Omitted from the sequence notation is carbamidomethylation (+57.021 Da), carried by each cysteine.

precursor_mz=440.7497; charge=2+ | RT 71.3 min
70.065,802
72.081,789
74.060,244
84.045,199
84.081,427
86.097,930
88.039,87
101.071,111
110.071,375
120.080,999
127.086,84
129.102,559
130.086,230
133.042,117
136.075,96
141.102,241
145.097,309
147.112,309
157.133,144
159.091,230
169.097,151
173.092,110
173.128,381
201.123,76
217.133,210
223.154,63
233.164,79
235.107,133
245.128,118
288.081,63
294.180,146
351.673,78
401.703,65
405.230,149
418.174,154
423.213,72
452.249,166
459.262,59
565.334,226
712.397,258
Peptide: APFIGTFK
Chance of being right: 0.99
Modifications: none
Elemental formula: C44H65N9O10
Calculated monoisotopic mass: 879.4854 Da
Share of listed intensity explained: 61%
Bonds covered: 6 of 7
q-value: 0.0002
Neutral mass: 879.485 Da
Peak labels:
147.112 → y1
294.180 → y2
452.249 → y4
565.334 → y5
712.397 → y6
405.230 → y7^2
169.097 → b2
129.102 → y1-H2O
130.086 → y1-NH3
141.102 → a2
217.133 → PF-CO internal
245.128 → PF internal
70.065 → Imm-P
74.060 → Imm-T
84.081 → Imm-K-NH3
86.097 → Imm-L/I
120.080 → Imm-F

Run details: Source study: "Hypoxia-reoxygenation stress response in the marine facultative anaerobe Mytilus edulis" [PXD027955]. The biological material was derived from Mytilus edulis. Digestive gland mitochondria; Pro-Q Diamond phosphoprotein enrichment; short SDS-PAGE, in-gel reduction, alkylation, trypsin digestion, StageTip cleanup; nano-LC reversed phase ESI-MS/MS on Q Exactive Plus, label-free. Experimental condition: material: digestive gland mitochondria; extract: phosphoprotein enrichment; treatment: normoxic control. The protease here was trypsin.